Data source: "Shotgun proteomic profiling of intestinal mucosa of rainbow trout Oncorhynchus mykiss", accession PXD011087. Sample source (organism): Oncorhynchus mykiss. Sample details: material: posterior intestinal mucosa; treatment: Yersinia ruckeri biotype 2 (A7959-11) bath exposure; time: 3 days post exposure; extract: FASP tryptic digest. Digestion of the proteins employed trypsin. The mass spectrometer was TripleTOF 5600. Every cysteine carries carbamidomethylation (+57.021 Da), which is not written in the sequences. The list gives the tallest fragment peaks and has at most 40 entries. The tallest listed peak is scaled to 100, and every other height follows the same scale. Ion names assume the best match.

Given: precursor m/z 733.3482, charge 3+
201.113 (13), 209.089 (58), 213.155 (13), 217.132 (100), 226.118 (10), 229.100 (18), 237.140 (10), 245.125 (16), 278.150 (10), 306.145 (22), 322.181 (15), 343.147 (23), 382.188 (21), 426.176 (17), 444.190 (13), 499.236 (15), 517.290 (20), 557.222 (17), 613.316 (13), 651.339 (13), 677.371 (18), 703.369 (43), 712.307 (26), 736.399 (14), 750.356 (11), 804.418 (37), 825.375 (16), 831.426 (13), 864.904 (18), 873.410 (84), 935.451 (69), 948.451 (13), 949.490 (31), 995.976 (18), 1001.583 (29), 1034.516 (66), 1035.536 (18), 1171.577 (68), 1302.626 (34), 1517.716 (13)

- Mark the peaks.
  703.37 [y5]; 804.42 [y6]; 935.45 [y7]; 1034.52 [y8]; 1171.58 [y9]; 1302.63 [y10]; 1517.72 [y12]; 873.41 [y14²⁺]; 209.09 [b2]; 306.15 [b3]; 750.36 [y12-H2O²⁺]; 864.90 [y14-NH3²⁺]; 278.15 [a3]; 229.10 [int PM]; 343.15 [int PMN]; 382.19 [int PFH]; 444.19 [int PMNT]

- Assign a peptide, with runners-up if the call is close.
  (pyro)-QPPFPMNTMHVMTPFHFR
Reliability: good

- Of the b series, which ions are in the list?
  b2 and b3.